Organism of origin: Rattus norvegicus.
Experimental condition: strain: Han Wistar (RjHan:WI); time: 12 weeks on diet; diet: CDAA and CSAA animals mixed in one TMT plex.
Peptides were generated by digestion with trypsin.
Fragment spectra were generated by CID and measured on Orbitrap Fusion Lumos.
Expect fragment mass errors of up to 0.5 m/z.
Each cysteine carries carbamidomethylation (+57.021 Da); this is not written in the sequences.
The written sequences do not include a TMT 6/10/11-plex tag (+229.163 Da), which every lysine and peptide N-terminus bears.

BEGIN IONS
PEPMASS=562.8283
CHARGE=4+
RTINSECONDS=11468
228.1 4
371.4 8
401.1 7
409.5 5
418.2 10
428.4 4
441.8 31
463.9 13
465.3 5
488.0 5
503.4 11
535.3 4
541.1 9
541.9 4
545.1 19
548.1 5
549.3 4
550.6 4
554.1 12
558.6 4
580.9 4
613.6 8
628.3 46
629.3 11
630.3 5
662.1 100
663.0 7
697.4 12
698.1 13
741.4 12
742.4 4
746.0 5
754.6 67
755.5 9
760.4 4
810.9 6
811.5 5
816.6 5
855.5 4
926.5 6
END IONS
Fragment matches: 545.1 -> y9++, 613.6 -> y10++ +H, 662.1 -> y11++ +P, 441.8 -> y11+++, 697.4 -> y12++ +A, 754.6 -> y13++ +N, 503.4 -> y13+++, 810.9 -> y14++ +I, 541.1 -> y14+++, 418.2 -> b2 +MG, 628.3 -> b4 +PL, 741.4 -> b5 +I, 371.4 -> b5++, 855.5 -> b6 +N, 926.5 -> b7 +A, 463.9 -> b7++, 580.9 -> b9++ +PH, 629.3 -> b4 M+1, 742.4 -> b5 M+1
Peptide candidates:
- MGPLINAPHLERVLGFVR [confident]
Modifications: only the fixed ones; Formula: C100[13C]4H171N28[15N]O24S; Backbone bonds with an ion: 7 of 17; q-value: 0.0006; Protein match: 4-trimethylaminobutyraldehyde dehydrogenase (Aldh9a1, Q9JLJ3); Residues: 327-344; Species: Rattus norvegicus; Observed mass: 2247.284 Da; Order taken from the database: M1-G2, P3-L4, L10-R18